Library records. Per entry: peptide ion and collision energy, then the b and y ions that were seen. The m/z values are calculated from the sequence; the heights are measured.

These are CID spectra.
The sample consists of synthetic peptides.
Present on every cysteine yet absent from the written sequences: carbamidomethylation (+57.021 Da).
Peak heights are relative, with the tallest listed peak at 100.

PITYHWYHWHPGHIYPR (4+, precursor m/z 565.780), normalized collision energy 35
211.144=5 b_2
272.172=4 y_2
306.661=1 b_5 2+
312.192=2 b_3
343.193=9 y_5 2+
366.843=2 b_8 3+
371.703=2 y_6 2+
388.202=2 y_9 3+
399.700=6 b_6 2+
420.230=27 y_7 2+
428.870=2 b_9 3+
433.888=6 y_10 3+
435.235=11 y_3
474.556=7 b_10 3+
475.255=2 b_4
481.232=14 b_7 2+
488.759=9 y_8 2+
525.914=6 b_12 3+
548.319=41 y_4
549.761=6 b_8 2+
550.269=14 y_12 3+
571.601=2 b_13 3+
581.799=5 y_9 2+
595.955=18 y_13 3+
609.295=3 b_14 3+
612.314=6 b_5
642.801=3 b_9 2+
650.328=15 y_10 2+
663.650=3 b_15 3+
683.992=100 y_15 3+
685.378=9 y_5
696.001=2 b_16 3+
711.331=14 b_10 2+
721.687=23 y_16 3+
731.860=8 y_11 2+
742.399=10 y_6
759.857=2 b_11 2+
788.368=5 b_12 2+
798.393=3 b_6
824.900=10 y_12 2+
839.452=8 y_7
856.897=6 b_13 2+
893.429=3 y_13 2+
961.457=2 b_7
974.961=1 y_14 2+
976.511=2 y_8

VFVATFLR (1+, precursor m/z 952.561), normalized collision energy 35
288.203=10 y_2
346.213=48 b_3
417.250=22 b_4
435.271=22 y_3
518.297=52 b_5
536.319=38 y_4
607.356=50 y_5
665.366=70 b_6
706.425=100 y_6
778.450=43 b_7
853.493=27 y_7

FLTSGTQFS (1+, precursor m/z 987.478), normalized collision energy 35
362.207=6 b_3
381.177=4 y_3
482.225=4 y_4
506.261=4 b_5
539.246=9 y_5
607.309=7 b_6
626.278=28 y_6
727.326=48 y_7
735.367=54 b_7
840.410=6 y_8
882.436=100 b_8

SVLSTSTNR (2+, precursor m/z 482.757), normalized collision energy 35
175.119=1 y_1
187.108=45 b_2
289.162=6 y_2
300.192=35 b_3
387.224=16 b_4
390.210=93 y_3
439.241=1 y_8 2+
477.242=28 y_4
488.271=1 b_5
575.304=6 b_6
578.289=31 y_5
665.321=77 y_6
676.351=1 b_7
778.405=100 y_7

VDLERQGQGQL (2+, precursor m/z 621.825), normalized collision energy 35
215.103=1 b_2
260.160=2 y_2
317.182=5 y_3
328.187=3 b_3
371.198=1 b_6 2+
445.241=2 y_4
457.229=4 b_4
463.738=3 b_8 2+
492.249=3 b_9 2+
502.262=5 y_5
514.778=14 y_9 2+
556.278=85 b_10 2+
572.291=3 y_10 2+
613.330=100 b_5
630.321=3 y_6
741.389=8 b_6
786.422=9 y_7
798.410=5 b_7
915.464=4 y_8
926.469=21 b_8
983.490=4 b_9
1028.548=1 y_9

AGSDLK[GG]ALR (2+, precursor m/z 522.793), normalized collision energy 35
175.119=35 y_1
216.098=4 b_3
288.203=40 y_2
301.193=1 y_4 2+
331.125=17 b_4
357.735=14 y_5 2+
359.240=100 y_3
415.248=20 y_6 2+
435.738=1 b_8 2+
444.209=21 b_5
458.764=86 y_7 2+
487.275=36 y_8 2+
601.378=95 y_4
686.347=59 b_6
714.462=45 y_5
757.384=25 b_7
829.489=19 y_6
870.468=49 b_8
916.521=6 y_7

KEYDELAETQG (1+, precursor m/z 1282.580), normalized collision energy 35
421.208=2 b_3
536.235=9 b_4
665.278=9 b_5
747.352=5 y_7
778.362=28 b_6
849.399=40 b_7
862.379=1 y_8
978.441=86 b_8
1025.442=4 y_9
1079.489=64 b_9
1154.485=4 y_10
1207.548=100 b_10

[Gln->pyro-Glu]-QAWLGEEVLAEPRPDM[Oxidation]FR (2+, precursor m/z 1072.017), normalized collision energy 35
322.187=2 y_2
369.156=13 b_3
469.223=34 y_3
482.240=22 b_4
539.261=16 b_5
567.772=2 y_9 2+
624.314=3 y_10 2+
668.304=20 b_6
673.848=14 y_11 2+
681.302=7 y_5
738.369=17 y_12 2+
780.396=4 b_14 2+
797.346=38 b_7
802.891=2 y_13 2+
831.401=4 y_14 2+
837.404=1 y_6
887.943=2 y_15 2+
896.415=42 b_8
934.456=61 y_7
980.983=7 y_16 2+
984.962=2 b_17 2+
1009.499=18 b_9
1016.501=2 y_17 2+
1063.499=11 y_8
1080.536=6 b_10
1134.536=2 y_9
1209.579=1 b_11
1247.620=2 y_10
1462.733=13 b_13
1674.812=100 b_15
1968.916=2 b_17